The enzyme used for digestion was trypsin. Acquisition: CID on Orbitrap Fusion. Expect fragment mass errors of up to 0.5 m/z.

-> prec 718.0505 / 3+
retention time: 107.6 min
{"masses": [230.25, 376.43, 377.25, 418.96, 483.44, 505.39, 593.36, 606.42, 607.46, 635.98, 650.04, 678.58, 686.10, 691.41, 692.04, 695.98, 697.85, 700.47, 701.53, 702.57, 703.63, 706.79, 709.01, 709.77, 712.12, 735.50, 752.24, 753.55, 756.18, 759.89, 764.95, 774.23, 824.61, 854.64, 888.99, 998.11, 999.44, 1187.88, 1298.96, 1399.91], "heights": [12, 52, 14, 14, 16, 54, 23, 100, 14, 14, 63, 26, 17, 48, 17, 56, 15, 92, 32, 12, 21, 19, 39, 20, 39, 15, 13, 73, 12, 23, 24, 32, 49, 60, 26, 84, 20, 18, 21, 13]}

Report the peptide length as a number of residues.
13 residues in total.

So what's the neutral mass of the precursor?
2151.130 Da [(m/z − 1.00728) × 3].

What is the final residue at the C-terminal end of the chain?
K = lysine.

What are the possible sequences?
[+229.1629]-YRWTEYGLTFTEK[+229.1629]
Est. probability: 99%

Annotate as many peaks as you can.
y1 (376.43), y1+i (377.25), b4(2+) (418.96), b5(2+) (483.44), y2 (505.39), b7(2+) (593.36), y3 (606.42), y3+i (607.46), b8(2+) (650.04), b9-H2O(2+) (691.41), b9(2+) (700.47), p-H2O(3+) (712.12), b3 (735.50), y4 (753.55), b10-H2O(2+) (764.95), b10(2+) (774.23), b11(2+) (824.61), y5 (854.64), b12(2+) (888.99), y8 (1187.88), b9 (1399.91)

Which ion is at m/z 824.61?
That's b11(2+) at m/z 824.61, in other words the first 11 residues (YRWTEYGLTFT), charge 2+.